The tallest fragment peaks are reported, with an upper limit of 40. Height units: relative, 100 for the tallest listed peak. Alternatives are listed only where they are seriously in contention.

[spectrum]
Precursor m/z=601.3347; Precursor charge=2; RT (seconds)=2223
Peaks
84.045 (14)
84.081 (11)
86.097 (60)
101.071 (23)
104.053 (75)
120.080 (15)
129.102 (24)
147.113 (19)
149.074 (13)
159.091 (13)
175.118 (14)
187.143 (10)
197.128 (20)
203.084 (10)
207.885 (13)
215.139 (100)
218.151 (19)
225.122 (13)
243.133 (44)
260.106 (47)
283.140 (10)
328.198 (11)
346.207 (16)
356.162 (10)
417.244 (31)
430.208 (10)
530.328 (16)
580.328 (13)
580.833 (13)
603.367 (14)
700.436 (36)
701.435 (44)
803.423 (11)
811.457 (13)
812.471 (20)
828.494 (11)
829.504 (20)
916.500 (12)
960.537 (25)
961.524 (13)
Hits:
1. EIMQVALAQAK: very strong, 99%
PTMs: none
Formula: C52H92N14O16S
Error: +1.0 ppm
Backbone bonds with an ion: 8 of 10
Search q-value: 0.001
Neutral mass: 1200.655 Da
Order not shown by the fragments: E1-I2, V5-A6
Annotated peaks: y1 = 147.11, y2 = 218.15, y3 = 346.21, y4 = 417.24, y5 = 530.33, y7 = 700.44, y8 = 828.49, b2 = 243.13, y1-H2O = 129.10, y3-H2O = 328.20, y8-NH3 = 811.46, b2-H2O = 225.12, b3-H2O = 356.16, a2 = 215.14, int. MQ = 260.11, imm. E-H2O = 84.05, imm. K-NH3 = 84.08, imm. L/I = 86.10, imm. Q = 101.07, imm. M = 104.05

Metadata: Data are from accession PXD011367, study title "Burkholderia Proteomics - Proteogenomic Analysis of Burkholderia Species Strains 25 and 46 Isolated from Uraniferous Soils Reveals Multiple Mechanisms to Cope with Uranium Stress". The sample was sourced from Burkholderia sp. H5.7(2011). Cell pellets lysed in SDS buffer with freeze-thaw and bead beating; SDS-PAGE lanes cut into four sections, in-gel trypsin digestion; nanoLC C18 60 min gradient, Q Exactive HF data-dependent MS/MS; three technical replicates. Experimental condition: strain: SRS-46; genome: SAMN08567954; material: cells; treatment: uranyl nitrate; dose: 1000 µM uranium; time: 1 day; medium: 4 M medium with 0.04% yeast extract. The digestion used trypsin.